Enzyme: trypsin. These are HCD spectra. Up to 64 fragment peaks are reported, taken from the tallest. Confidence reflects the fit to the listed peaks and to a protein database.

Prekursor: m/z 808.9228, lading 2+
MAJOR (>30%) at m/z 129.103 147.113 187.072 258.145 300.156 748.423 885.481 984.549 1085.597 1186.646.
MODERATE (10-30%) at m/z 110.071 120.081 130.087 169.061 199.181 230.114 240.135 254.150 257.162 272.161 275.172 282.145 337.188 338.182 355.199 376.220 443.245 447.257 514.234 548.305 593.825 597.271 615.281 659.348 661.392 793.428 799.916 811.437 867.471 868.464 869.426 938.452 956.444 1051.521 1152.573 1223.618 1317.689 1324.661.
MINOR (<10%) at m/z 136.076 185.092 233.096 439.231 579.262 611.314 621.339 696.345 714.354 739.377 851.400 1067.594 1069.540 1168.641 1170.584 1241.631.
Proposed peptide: EGLMTTVHSLTATQK
Estimated confidence: low
Not ruled out: EGLMTTVHSITATQK [low]
The sequence fits with Ile and with Leu.
Annotation (first sequence): 110.071 -> Imm-H, 129.103 -> y1-H2O, 130.087 -> y1-NH3, 147.113 -> y1, 169.061 -> b2-H2O, 187.072 -> b2, 230.114 -> internal TQ, 233.096 -> internal MT, 257.162 -> y2-H2O, 258.145 -> y2-NH3, 272.161 -> a3, 275.172 -> y2, 282.145 -> b3-H2O, 300.156 -> b3, 338.182 -> internal TVH, 376.220 -> y3, 439.231 -> internal TTVH, 443.245 -> y8^2+, 447.257 -> y4, 514.234 -> b5-H2O, 548.305 -> y5, 593.825 -> y11^2+, 615.281 -> b6-H2O, 659.348 -> y12^2+, 661.392 -> y6, 714.354 -> b7-H2O, 748.423 -> y7, 799.916 -> prec-H2O^2+, 867.471 -> y8-H2O, 869.426 -> b8, 885.481 -> y8, 956.444 -> b9, 984.549 -> y9, 1051.521 -> b10-H2O, 1067.594 -> y10-H2O, 1069.540 -> b10, 1085.597 -> y10, 1152.573 -> b11-H2O, 1168.641 -> y11-H2O, 1170.584 -> b11, 1186.646 -> y11, 1223.618 -> b12-H2O, 1241.631 -> b12, 1317.689 -> y12, 1324.661 -> b13-H2O